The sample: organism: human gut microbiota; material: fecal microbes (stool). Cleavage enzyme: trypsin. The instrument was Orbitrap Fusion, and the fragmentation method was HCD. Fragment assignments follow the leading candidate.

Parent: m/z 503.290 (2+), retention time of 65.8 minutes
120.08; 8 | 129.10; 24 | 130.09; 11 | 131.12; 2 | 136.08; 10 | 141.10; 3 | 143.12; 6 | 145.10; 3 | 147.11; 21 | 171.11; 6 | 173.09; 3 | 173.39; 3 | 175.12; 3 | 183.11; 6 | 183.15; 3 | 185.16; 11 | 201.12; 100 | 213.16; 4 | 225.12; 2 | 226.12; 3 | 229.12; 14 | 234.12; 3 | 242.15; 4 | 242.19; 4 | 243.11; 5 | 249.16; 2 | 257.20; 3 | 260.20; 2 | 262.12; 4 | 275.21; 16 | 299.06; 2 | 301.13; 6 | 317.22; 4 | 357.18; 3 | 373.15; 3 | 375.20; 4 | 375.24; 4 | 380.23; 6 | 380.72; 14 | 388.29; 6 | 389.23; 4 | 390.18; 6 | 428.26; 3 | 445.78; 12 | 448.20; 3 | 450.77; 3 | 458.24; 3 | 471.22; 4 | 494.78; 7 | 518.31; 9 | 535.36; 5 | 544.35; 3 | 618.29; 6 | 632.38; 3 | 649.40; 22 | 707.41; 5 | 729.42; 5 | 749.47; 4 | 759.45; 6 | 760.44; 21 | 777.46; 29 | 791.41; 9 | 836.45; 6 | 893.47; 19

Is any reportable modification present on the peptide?
No, there is none to report.

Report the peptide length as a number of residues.
Residues: 8.

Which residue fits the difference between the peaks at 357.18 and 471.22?
A difference of 114.04 is observed; it matches asparagine (N), residue mass 114.04.

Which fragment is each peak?
147.11 (y1 +K); 275.21 (y2 +K); 388.29 (y3 +L); 535.36 (y4 +F); 649.40 (y5 +N); 777.46 (y6 +Q); 389.23 (y6^2); 445.78 (y7^2 +L); 229.12 (b2 +DL); 357.18 (b3 +Q); 471.22 (b4 +N); 618.29 (b5 +F); 129.10 (y1-18); 130.09 (y1-17); 257.20 (y2-18); 632.38 (y5-17); 760.44 (y6-17); 380.72 (y6-17^2); 201.12 (a2); 494.78 (precursor-17^2); 234.12 (internal NF-28); 242.15 (internal LQ); 242.19 (internal LK); 243.11 (internal QN); 262.12 (internal NF); 375.20 (internal NFL); 390.18 (internal QNF); 120.08 (imm F)

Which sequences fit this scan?
DLQNFLKK
Certainty: 0.90
Lower-ranked matches: DLQNFIKK - 0.10
The I/L forms fit the peaks equally well.

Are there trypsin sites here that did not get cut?
missed=1; after K7.

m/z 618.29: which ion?
m/z 618.29, ion b5, the first 5 residues (DLQNF), charge 1+.